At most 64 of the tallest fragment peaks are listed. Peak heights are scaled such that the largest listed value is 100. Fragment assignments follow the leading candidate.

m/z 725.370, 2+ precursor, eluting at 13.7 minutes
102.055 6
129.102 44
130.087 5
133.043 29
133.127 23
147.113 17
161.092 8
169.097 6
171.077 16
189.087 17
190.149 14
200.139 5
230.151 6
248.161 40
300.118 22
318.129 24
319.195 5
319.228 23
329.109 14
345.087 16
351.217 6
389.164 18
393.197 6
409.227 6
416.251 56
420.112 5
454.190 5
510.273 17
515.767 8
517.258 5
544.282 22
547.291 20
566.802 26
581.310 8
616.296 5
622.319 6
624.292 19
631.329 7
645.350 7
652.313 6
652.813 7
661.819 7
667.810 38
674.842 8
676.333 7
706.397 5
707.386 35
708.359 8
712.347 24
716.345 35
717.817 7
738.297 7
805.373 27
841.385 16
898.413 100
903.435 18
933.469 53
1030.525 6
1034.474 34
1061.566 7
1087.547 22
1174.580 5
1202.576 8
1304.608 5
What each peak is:
102.055  immonium E
129.102  y1-H2O+
130.087  y1-NH3+
147.113  y1+
161.092  a2+
169.097  PA internal
171.077  b2-H2O+
189.087  b2+
200.139  AK internal
230.151  y2-H2O+
248.161  y2+
300.118  b3-H2O+
318.129  b3+
319.195  y3+
389.164  b4+
416.251  y4+
517.258  b5+
547.291  y5+
566.802  y10++
622.319  y11-H2O++
631.329  y11++
645.350  b6+
652.313  b12++
652.813  b12++ isotope
674.842  y12++
676.333  y6+
805.373  y7+
903.435  b8+
933.469  y8+
1034.474  b9+
1061.566  y9+
1174.580  a11+
1202.576  b11+
Match: TSEAKKEEMPATK, firm
Mods: none; Elemental formula: C60H104N16O23S; Calculated mass: 1448.7181 Da; Explained intensity: 50%; Bonds covered: 12 of 12; Protein: Nuclear pore complex protein Nup153 (NUP153, P49790); Position in protein: 1067-1079; Organism: Homo sapiens; Precursor neutral mass: 1448.725 Da; Stretches of unproven order: none

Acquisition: Sample: Homo sapiens. Protease used: trypsin. Fragmentation | HCD.